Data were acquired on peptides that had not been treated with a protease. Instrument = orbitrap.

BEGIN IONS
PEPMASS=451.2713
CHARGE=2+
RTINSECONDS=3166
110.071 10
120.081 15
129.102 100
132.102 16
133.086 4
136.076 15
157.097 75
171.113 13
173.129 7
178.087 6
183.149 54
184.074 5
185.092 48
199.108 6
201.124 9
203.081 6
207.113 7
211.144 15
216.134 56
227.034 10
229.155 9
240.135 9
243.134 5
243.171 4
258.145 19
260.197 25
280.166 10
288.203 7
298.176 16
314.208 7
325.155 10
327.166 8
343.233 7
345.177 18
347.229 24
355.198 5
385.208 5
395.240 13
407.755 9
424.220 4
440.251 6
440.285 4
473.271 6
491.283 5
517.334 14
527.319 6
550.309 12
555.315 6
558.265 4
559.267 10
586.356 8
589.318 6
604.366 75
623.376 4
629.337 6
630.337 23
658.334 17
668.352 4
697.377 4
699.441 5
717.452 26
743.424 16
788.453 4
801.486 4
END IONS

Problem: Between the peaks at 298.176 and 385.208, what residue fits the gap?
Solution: The peaks are 87.032 apart, matching serine (S) with residue mass 87.032.

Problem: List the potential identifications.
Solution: SPISGLSKL
Est. probability: 99%

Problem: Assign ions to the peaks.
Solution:
132.102: y1
260.197: y2
347.229: y3
517.334: y5
604.366: y6
717.452: y7
407.755: y8^2+
185.092: b2
298.176: b3
385.208: b4
555.315: b6
243.171: y2-NH3
586.356: y6-H2O
699.441: y7-H2O
280.166: b3-H2O
424.220: b5-H2O
157.097: a2
527.319: a6
240.135: internal-ISG-H2O
258.145: internal-ISG
345.177: internal-SGLS
355.198: internal-PISG